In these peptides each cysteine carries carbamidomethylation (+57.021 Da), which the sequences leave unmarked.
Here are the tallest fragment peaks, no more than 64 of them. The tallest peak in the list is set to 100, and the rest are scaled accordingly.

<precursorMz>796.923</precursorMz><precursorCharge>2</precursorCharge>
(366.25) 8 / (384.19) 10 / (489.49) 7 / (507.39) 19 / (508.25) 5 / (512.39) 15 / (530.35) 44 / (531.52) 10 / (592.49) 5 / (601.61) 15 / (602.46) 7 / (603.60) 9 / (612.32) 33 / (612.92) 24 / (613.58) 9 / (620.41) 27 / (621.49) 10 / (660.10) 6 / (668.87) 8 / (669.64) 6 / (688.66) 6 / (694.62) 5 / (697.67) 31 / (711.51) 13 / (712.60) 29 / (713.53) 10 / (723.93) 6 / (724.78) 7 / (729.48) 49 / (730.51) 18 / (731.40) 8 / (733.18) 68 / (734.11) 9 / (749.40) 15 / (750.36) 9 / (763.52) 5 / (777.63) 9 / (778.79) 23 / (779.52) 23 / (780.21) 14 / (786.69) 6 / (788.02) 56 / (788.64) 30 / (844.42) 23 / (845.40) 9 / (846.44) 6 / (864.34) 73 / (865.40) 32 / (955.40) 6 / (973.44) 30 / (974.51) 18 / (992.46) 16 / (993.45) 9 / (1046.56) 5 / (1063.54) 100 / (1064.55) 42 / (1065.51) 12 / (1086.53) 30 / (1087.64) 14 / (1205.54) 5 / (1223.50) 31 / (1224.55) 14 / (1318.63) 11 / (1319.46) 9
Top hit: GAAGIHIEDQAPGTKK, very strong, 99%
Modified residues: none | Bonds covered: 11 of 15 | Protein: Isocitrate lyase (LEL_04685, A0A162K4J3) | Residues: 199-214 | Neutral mass: 1591.831 Da
Fragment matches:
(366.25) 8 (unassigned) / (384.19) 10 (unassigned) / (489.49) 7 (b6-H2O) / (507.39) 19 (b6) / (508.25) 5 (b6 iso1) / (512.39) 15 (y5-H2O) / (530.35) 44 (y5) / (531.52) 10 (y5 iso1) / (592.49) 5 (a7) / (601.61) 15 (y6) / (602.46) 7 (unassigned) / (603.60) 9 (unassigned) / (612.32) 33 (y11++) / (612.92) 24 (unassigned) / (613.58) 9 (unassigned) / (620.41) 27 (b7) / (621.49) 10 (b7 iso1) / (660.10) 6 (unassigned) / (668.87) 8 (y12++) / (669.64) 6 (unassigned) / (688.66) 6 (unassigned) / (694.62) 5 (unassigned) / (697.67) 31 (y13++) / (711.51) 13 (y7-H2O) / (712.60) 29 (unassigned) / (713.53) 10 (unassigned) / (723.93) 6 (unassigned) / (724.78) 7 (unassigned) / (729.48) 49 (y7) / (730.51) 18 (y7 iso1) / (731.40) 8 (unassigned) / (733.18) 68 (y14++) / (734.11) 9 (unassigned) / (749.40) 15 (b8) / (750.36) 9 (b8 iso1) / (763.52) 5 (unassigned) / (777.63) 9 (unassigned) / (778.79) 23 (unassigned) / (779.52) 23 (unassigned) / (780.21) 14 (unassigned) / (786.69) 6 (unassigned) / (788.02) 56 (prec-H2O++) / (788.64) 30 (unassigned) / (844.42) 23 (y8) / (845.40) 9 (y8 iso1) / (846.44) 6 (unassigned) / (864.34) 73 (b9) / (865.40) 32 (b9 iso1) / (955.40) 6 (y9-H2O) / (973.44) 30 (y9) / (974.51) 18 (unassigned) / (992.46) 16 (b10) / (993.45) 9 (b10 iso1) / (1046.56) 5 (b11-NH3) / (1063.54) 100 (b11) / (1064.55) 42 (b11 iso1) / (1065.51) 12 (unassigned) / (1086.53) 30 (y10) / (1087.64) 14 (y10 iso1) / (1205.54) 5 (y11-H2O) / (1223.50) 31 (y11) / (1224.55) 14 (y11 iso1) / (1318.63) 11 (b14) / (1319.46) 9 (b14 iso1)

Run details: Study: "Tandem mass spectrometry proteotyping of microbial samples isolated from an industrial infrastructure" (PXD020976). The protease used was trypsin. Instrument of acquisition: LTQ Orbitrap. Fragment m/z values are accurate only to about 0.5.